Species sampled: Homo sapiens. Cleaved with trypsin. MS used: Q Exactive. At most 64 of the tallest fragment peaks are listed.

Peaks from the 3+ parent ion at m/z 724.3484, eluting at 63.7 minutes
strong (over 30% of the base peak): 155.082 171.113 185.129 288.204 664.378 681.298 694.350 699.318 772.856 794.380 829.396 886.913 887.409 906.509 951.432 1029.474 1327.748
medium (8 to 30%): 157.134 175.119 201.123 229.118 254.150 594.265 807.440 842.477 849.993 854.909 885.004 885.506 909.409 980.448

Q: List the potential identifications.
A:
1. LGVQ(deam)DLFN(deam)SSKADLSGM(ox)SGAR, 95%

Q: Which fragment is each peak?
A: 951.432: y18^2, 772.856: y15^2, 171.113: b2, 1029.474: y20^2, 699.318: y14^2, 794.380: y8, 829.396: y16^2, 886.913: y17^2, 681.298: y7, 980.448: y10, 201.123: int LS, 175.119: y1, 909.409: y9, 229.118: int VQ(deam), 854.909: y17-64^2, 594.265: y6